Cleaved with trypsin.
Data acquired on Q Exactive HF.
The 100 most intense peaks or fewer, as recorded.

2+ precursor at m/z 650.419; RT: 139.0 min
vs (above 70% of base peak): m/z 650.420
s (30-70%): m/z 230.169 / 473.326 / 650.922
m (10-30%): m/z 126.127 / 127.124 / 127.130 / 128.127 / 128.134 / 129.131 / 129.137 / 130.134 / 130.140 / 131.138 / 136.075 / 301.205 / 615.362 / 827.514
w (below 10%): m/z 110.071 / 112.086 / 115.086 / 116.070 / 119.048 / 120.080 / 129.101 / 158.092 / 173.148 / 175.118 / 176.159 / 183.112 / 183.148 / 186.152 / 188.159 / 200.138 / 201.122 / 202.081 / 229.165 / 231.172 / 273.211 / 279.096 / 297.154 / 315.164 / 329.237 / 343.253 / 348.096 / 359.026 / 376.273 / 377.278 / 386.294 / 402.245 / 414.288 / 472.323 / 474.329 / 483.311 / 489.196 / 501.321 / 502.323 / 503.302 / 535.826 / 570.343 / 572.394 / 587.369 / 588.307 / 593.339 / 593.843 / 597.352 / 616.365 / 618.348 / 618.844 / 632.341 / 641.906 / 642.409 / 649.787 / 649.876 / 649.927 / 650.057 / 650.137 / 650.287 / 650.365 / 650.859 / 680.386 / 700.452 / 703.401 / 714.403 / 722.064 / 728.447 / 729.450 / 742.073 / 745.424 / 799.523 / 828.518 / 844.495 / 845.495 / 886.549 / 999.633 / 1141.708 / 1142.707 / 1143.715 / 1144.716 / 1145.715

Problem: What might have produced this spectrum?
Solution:
- (tmt)-ALSNLVPK(tmt) - 99%

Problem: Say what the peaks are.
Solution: 376.273 = y1, 473.326 = y2, 572.394 = y3, 799.523 = y5, 886.549 = y6, 999.633 = y7, 301.205 = b1, 414.288 = b2, 501.321 = b3, 615.362 = b4, 728.447 = b5, 827.514 = b6, 483.311 = b3-18, 597.352 = b4-18, 273.211 = a1, 386.294 = a2, 587.369 = a4, 700.452 = a5, 641.906 = p-17^2, 650.420 = p^2, 183.112 = internal LS-18, 201.122 = internal LS, 202.081 = internal SN, 297.154 = internal LSN-18, 315.164 = internal LSN, 230.169 = whole tag, 126.127 = tag reporter, 127.124 = tag reporter, 127.130 = tag reporter, 128.127 = tag reporter, 128.134 = tag reporter, 129.131 = tag reporter, 129.137 = tag reporter, 130.134 = tag reporter, 130.140 = tag reporter, 131.138 = tag reporter, 231.172 = whole tag+i, 377.278 = y1+i, 474.329 = y2+i, 502.323 = b3+i, 616.365 = b4+i, 642.409 = p-17^2+i, 650.922 = p^2+i, 729.450 = b5+i, 828.518 = b6+i

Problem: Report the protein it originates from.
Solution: Extracellular sulfatase Sulf-2 (Sulf2, Q8CFG0, Mus musculus), residues 491 to 498; it is shared, with other genes numbering 1.